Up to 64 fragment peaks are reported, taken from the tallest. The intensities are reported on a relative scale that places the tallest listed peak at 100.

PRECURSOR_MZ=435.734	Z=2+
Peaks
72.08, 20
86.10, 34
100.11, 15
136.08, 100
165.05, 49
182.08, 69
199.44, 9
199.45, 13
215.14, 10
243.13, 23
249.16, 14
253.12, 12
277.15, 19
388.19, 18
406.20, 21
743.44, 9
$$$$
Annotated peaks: 182.08 [y1], 253.12 [y2], 243.13 [b2], 406.20 [b3], 388.19 [b3-H2O], 215.14 [a2], 249.16 [int LY-CO], 277.15 [int LY], 72.08 [imm V], 86.10 [imm L/I], 136.08 [imm Y]
Matches:
* ELYLVAY [probable, 95%]
PTMs: none
Molecular formula: C43H63N7O12
Monoisotopic mass: 869.4535 Da
Explained intensity: 78%
Termini: one end was not made by the enzyme
Stretches of unproven order: E1-L2, L4-V5

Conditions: The analysed material came from Rattus norvegicus. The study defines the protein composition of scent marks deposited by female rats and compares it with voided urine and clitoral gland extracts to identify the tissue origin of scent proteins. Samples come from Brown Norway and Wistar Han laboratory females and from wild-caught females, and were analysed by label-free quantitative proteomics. The sample: method: nanoLC-MS/MS, data-dependent acquisition, label-free. The peptides come from proteins digested with trypsin.